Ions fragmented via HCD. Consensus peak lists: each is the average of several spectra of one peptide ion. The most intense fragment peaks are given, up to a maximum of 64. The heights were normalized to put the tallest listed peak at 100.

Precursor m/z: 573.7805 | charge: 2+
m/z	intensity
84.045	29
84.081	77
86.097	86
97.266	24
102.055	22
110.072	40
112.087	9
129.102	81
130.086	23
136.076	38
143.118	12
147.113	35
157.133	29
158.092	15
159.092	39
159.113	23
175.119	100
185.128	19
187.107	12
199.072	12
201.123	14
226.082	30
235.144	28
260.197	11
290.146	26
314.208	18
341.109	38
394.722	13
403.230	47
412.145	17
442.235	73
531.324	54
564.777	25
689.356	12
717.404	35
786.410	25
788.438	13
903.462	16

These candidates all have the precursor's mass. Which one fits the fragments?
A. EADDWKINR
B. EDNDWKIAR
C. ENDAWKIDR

Answer: C

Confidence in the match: 0.99
Fragment matches:
  175.119 y1
  290.146 y2
  403.230 y3
  531.324 y4
  717.404 y5
  788.438 y6
  394.722 y6++
  903.462 y7
  158.092 y1-NH3
  226.082 b2-H2O
  341.109 b3-H2O
  412.145 b4-H2O
  102.055 a1
  564.777 p-H2O++
  84.045 imm(E-H2O)
  84.081 imm(K-NH3)
  86.097 imm(L/I)
  112.087 imm(R-NH3)
  159.092 imm(W)